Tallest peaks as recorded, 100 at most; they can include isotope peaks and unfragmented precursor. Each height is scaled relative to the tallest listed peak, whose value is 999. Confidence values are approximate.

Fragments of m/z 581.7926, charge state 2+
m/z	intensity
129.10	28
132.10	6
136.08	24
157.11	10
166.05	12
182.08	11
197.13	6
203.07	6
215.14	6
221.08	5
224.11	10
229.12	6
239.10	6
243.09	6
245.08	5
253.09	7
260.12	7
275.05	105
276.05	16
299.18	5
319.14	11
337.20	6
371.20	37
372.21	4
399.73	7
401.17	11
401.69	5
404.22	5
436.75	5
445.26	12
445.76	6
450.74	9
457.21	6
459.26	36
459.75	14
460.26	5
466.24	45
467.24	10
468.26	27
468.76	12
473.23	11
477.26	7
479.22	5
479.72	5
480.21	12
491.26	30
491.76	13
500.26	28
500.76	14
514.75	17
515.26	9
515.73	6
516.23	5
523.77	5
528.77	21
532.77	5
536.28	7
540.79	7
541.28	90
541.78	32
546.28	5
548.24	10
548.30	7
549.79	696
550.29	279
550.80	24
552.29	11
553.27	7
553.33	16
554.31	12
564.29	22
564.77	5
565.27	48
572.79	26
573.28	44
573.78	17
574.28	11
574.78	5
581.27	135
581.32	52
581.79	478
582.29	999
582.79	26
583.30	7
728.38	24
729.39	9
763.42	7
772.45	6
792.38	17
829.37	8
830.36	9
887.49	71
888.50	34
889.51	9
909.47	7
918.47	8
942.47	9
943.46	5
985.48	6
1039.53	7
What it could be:
  RVDGRM[Oxidation]LHY, probability 90%
Formula: C49H79N17O14S
Precursor mass error: -0.6 ppm
Intensity explained: 44%
Backbone bonds with an ion: 3 of 8
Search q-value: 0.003
From protein: Liprin-beta-1 (PPFIBP1, Q86W92)
Residues: 744-752
Species: Homo sapiens
Peak identities:
| m/z | ion |
|---|---|
| 549.79 | precursor-CH4SO++ |
| 581.79 | precursor++ |
| 550.29 | precursor-CH4SO++ iso1 |
| 573.28 | precursor-NH3++ |
| 371.20 | b3 |
| 491.26 | b8++ |
| 572.79 | precursor-H2O++ |
| 728.38 | y6-CH4SO |
| 550.80 | precursor-CH4SO++ iso2 |
| 136.08 | imm(Y) |
| 573.78 | precursor-NH3++ iso1 |
| 792.38 | y6 |
| 491.76 | b8++ iso1 |
| 182.08 | y1 |
| 574.28 | precursor-NH3++ iso2 |
| 319.14 | y2 |
| 729.39 | y6-CH4SO iso1 |
| 515.26 | y4-CH4SO |
| 574.78 | precursor-NH3++ iso3 |
| 372.21 | b3 iso1 |

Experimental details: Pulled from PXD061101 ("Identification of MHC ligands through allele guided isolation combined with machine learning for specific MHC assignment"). Organism of origin: Homo sapiens. Conditions of this sample: strain: LP-1; material: cell line MHC class I immunopeptides; extract: 50% acetonitrile C18 elution. The spectra come from peptides that were not subjected to protease digestion. Spectra were acquired by HCD fragmentation; the instrument was Q Exactive.